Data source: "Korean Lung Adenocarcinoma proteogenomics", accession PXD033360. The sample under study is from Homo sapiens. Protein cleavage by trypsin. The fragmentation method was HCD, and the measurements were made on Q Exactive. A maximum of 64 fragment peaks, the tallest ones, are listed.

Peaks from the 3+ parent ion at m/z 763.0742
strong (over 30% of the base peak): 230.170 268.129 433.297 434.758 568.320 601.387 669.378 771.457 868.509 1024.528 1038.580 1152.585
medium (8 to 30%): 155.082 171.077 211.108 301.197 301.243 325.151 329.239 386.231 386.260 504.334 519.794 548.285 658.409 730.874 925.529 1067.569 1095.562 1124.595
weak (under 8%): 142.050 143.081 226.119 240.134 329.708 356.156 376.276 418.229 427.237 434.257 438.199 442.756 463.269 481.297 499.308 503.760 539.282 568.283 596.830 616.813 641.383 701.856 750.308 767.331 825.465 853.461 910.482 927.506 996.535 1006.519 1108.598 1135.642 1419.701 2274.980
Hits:
  (+229.16)-VGP(+15.99)P(+15.99)GPSGNAGPP(+15.99)GPP(+15.99)GPAGK(+229.16) (prob. 75%)
Observed mass: 2286.201 Da
Peak identities:
m/z 434.76: y7 2+
m/z 568.32: y10 2+
m/z 771.46: y6
m/z 1152.59: b11
m/z 868.51: y7
m/z 669.38: b5
m/z 1038.58: y9
m/z 601.39: y4
m/z 268.13: int P(+15.99)GP
m/z 230.17: whole tag
m/z 433.30: y2
m/z 1024.53: b9
m/z 658.41: y5
m/z 1095.56: b10
m/z 329.24: b1
m/z 925.53: y8
m/z 386.23: y6 2+
m/z 386.26: b2
m/z 301.20: y4 2+
m/z 1067.57: a10
m/z 301.24: a1
m/z 171.08: int GP(+15.99)
m/z 155.08: int GP
m/z 519.79: y9 2+
m/z 211.11: int PP(+15.99)
m/z 504.33: y3
m/z 1124.60: a11
m/z 325.15: int GPP(+15.99)G
m/z 376.28: y1
m/z 853.46: b7
m/z 910.48: b8
m/z 641.38: y5-NH3
m/z 499.31: b3
m/z 596.83: y11 2+
m/z 825.47: a7
m/z 356.16: int PSGN
m/z 1419.70: b14
m/z 329.71: y5 2+
m/z 143.08: int GP(+15.99)-CO
m/z 996.54: a9
m/z 481.30: b3-H2O
m/z 438.20: int P(+15.99)GPP(+15.99)G
m/z 463.27: y8 2+
m/z 226.12: int AGP
m/z 1006.52: b9-H2O